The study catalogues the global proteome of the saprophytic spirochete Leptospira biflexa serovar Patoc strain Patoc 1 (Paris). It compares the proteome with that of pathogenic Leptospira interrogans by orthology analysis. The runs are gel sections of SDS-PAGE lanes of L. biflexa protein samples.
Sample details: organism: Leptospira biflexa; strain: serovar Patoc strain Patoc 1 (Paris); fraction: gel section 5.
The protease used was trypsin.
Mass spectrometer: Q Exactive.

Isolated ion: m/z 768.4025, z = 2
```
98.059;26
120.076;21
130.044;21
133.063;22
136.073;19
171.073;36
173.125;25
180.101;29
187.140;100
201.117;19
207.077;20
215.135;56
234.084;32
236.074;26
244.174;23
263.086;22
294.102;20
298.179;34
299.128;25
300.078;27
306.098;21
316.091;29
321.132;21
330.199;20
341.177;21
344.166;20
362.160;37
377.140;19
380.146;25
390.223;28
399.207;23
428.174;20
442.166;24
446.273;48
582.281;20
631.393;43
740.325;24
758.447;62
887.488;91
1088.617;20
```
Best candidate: TLM[+15.9949]SSIEGAAISAIR
Confidence: 60%
Also possible: something unlisted, 40%
Measured neutral mass: 1534.790 Da
Matched peaks:
887.488 → y9
758.447 → y8
446.273 → y4
298.179 → b3-CH4SO
344.166 → b3-H2O